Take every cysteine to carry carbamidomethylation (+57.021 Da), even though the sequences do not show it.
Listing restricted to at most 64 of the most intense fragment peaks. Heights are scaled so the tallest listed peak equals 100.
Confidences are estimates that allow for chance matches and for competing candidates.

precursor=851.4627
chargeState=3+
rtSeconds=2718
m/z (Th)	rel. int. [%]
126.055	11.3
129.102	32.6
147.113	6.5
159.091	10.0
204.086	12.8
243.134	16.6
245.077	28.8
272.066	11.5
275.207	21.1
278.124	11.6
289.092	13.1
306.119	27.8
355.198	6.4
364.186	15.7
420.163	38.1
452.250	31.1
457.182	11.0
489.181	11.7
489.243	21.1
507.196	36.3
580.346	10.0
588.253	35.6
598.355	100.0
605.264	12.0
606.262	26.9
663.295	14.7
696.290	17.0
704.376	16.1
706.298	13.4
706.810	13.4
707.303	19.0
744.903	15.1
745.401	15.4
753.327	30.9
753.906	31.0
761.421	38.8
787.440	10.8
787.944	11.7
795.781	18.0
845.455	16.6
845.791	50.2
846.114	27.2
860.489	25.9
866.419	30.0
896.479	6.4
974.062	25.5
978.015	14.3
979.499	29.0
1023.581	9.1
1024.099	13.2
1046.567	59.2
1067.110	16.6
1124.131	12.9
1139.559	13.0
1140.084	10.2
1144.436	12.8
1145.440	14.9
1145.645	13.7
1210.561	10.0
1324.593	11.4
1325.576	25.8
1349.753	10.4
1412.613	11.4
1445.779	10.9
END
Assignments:
* 147.11 = y1 +K
* 275.21 = y2 +K
* 598.36 = y5 +PPE
* 761.42 = y6 +Y
* 860.49 = y7 +V
* 1046.57 = y8 +W
* 1145.65 = y9 +V
* 1445.78 = y12 +GDK
* 787.44 = y13 2+ +K
* 974.06 = y16 2+ +FLI
* 1067.11 = y18 2+ +SV
* 1124.13 = y19 2+ +N
* 306.12 = b3 +[-17.0265]-QGH
* 420.16 = b4 +N
* 507.20 = b5 +S
* 606.26 = b6 +V
* 753.33 = b7 +F
* 866.42 = b8 +L
* 979.50 = b9 +I
* 704.38 = b13 2+
* 753.91 = b14 2+ +V
* 896.48 = b16 2+ +WV
* 978.02 = b17 2+ +Y
* 129.10 = y1-H2O
* 580.35 = y5-H2O
* 289.09 = b3-NH3
* 489.18 = b5-H2O
* 588.25 = b6-H2O
* 744.90 = b14-H2O 2+
* 745.40 = b14-NH3 2+
* 278.12 = a3
* 845.46 = precursor-H2O 3+
* 845.79 = precursor-NH3 3+
* 355.20 = internal-PEK
* 452.25 = internal-PPEK
* 159.09 = imm. W
* 787.94 = y13 2+ isotope
Suggested sequence: [-17.0265]-QGHNSVFLIKGDKVWVYPPEKK
Posterior probability: 99%
Monoisotopic mass: 2551.3587 Da

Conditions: The biological material was derived from Homo sapiens. The peptides come from proteins digested with trypsin. Fragmentation type: HCD.